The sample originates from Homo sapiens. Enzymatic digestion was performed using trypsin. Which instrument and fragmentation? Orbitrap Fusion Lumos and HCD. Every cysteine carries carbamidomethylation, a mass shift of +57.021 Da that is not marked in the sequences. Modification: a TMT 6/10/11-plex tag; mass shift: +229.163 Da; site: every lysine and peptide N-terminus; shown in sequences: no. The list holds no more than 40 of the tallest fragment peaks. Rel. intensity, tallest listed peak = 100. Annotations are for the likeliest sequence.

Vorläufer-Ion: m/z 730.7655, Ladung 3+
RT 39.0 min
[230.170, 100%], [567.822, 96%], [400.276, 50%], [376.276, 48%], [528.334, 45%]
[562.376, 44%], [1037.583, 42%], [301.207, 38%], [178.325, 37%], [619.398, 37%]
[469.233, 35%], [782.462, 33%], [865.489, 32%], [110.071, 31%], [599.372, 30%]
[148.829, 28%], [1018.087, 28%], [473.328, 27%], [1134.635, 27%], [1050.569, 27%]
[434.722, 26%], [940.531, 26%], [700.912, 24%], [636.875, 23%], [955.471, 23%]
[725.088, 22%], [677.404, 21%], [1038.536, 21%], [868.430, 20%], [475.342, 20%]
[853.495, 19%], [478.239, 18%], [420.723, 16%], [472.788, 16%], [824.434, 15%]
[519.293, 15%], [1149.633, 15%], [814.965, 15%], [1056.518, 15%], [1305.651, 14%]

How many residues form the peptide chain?
The peptide has 13 residues.

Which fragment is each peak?
mz,ion
376.28,y1
475.34,y2
562.38,y3
677.40,y4
472.79,b4^2
636.88,b7^2
700.91,b8^2
814.97,b10^2
725.09,p-NH3^3
110.07,Imm-H
230.17,cleaved tag

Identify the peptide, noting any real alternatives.
GYKHTLNQIDSVK (very high, 99%)